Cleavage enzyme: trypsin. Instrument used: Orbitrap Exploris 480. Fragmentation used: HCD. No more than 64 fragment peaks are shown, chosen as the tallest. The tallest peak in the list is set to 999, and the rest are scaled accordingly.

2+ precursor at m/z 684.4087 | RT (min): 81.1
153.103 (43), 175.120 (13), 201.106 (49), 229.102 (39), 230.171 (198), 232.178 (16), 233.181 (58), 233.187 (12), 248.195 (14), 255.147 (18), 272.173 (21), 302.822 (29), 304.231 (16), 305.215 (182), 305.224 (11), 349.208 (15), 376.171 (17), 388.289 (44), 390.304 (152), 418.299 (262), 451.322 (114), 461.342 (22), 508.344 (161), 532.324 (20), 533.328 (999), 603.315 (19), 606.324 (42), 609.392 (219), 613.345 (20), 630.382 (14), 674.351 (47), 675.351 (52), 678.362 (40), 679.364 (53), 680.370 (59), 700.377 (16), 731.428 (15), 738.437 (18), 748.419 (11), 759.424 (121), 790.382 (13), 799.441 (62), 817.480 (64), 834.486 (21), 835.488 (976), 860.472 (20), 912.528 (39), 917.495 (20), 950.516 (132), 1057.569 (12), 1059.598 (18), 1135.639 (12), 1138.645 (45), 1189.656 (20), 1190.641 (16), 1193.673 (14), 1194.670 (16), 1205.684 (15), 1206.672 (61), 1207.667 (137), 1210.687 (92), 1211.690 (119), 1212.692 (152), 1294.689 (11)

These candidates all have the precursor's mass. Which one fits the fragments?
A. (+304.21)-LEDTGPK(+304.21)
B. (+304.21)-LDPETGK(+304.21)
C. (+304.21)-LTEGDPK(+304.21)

Option B, (+304.21)-LDPETGK(+304.21).

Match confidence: secure
Assigned peaks:
533.328 → b2
835.488 → y5
418.299 → b1
609.392 → y3
305.215 → intact tag
508.344 → y2
390.304 → a1
950.516 → y6
759.424 → b4
451.322 → y1
817.480 → y5-H2O
860.472 → b5
917.495 → b6
738.437 → y4
731.428 → a4
630.382 → b3